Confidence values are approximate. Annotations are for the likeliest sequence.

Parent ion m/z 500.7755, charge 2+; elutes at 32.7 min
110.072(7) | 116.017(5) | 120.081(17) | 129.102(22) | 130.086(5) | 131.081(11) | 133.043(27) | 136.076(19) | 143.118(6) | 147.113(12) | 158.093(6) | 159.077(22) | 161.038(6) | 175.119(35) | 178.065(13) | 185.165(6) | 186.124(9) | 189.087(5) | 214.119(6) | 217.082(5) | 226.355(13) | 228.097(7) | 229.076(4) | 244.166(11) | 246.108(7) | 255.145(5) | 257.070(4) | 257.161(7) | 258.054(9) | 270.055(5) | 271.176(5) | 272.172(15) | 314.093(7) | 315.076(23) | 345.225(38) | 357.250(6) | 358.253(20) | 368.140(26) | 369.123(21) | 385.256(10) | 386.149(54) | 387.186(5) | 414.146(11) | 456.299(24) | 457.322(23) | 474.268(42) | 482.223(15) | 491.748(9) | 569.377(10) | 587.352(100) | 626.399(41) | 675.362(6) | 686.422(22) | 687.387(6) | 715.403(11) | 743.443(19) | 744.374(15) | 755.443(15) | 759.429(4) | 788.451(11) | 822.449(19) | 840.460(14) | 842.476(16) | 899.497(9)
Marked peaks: 175.119 y1, 272.172 y2, 385.256 y3, 569.377 y5, 626.399 y6, 755.443 y7, 842.476 y8, 899.497 y9, 159.077 b2, 246.108 b3, 158.093 y1-NH3, 255.145 y2-NH3, 228.097 b3-H2O, 131.081 a2, 387.186 internal SEGL
Ranked matches:
1. TGSEGLALPR, 0.99
Mods: none; Elemental formula: C42H73N13O15; Mass error: +1.5 ppm; Share of listed intensity explained: 22%; Backbone bonds with an ion: 8 of 9; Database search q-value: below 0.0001; Protein: Transcriptional activator GLI3 (GLI3, P10071); Position in protein: 1011-1020; Species: Homo sapiens; Order not fixed by the main ion series: L6-A7

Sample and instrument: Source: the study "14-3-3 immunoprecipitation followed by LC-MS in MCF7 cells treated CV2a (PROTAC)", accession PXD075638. The sample material stems from Homo sapiens. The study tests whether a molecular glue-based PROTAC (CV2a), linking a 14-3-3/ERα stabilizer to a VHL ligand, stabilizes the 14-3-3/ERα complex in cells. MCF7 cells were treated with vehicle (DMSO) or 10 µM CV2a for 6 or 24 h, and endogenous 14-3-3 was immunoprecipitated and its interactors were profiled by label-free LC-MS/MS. Sample conditions: strain: MCF7; material: cells; extract: pan-14-3-3 immunoprecipitation. Digest: trypsin. Fragmentation was carried out by HCD, with Orbitrap Exploris 480 as the instrument.